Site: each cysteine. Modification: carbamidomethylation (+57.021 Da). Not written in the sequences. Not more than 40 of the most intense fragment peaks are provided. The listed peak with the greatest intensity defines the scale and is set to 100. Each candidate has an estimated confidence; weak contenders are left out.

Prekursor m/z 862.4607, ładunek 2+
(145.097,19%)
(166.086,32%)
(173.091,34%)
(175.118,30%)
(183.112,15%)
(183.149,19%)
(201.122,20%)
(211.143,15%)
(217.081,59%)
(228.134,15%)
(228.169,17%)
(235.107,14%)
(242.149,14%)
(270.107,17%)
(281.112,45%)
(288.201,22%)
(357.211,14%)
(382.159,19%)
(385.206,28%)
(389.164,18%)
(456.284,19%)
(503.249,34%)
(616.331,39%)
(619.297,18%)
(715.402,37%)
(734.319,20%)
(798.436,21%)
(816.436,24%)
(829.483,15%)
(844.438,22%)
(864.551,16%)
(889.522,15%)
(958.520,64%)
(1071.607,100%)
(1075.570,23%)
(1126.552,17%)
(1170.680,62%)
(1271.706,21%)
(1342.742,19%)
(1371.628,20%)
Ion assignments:
| m/z | ion |
|---|---|
| 166.086 | y1 +F |
| 281.112 | y2 +D |
| 382.159 | y3 +T |
| 228.169 | b2 +VK |
| 456.284 | b4 +VE |
| 829.483 | b7 +PLY |
| 958.520 | b8 +E |
| 1071.607 | b9 +L |
| 1170.680 | b10 +V |
| 1271.706 | b11 +T |
| 1342.742 | b12 +A |
| 211.143 | b2-NH3 |
| 145.097 | internal-TA-CO |
| 173.091 | internal-TA |
| 183.112 | internal-VT-H2O |
| 201.122 | internal-VT |
| 217.081 | internal-TD |
| 357.211 | internal-KVE |
| 389.164 | internal-TATD |
| 503.249 | internal-EPLY |
| 616.331 | internal-PLYEL |
| 715.402 | internal-PLYELV |
Best match: VKVEPLYELVTATDF
Est. probability: 99%
Modifications: none; Elemental formula: C81H126N16O25; Precursor error: -0.7 ppm; Intensity explained: 67%; Bonds covered: 10 of 14; Source protein: Complement component C8 beta chain (C8B, P07358); Protein positions: 465-479; Species: Homo sapiens; Observed mass: 1722.907 Da; Cleavage: one end was not made by the enzyme; Residues the ladder does not order: V1-K2, V3-E4, P5-Y7

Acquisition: The sample material stems from Homo sapiens. Sample details: material: laser-microdissected glomeruli (FFPE kidney biopsy); clinical group: dense deposit disease. Proteins were subjected to digestion with trypsin.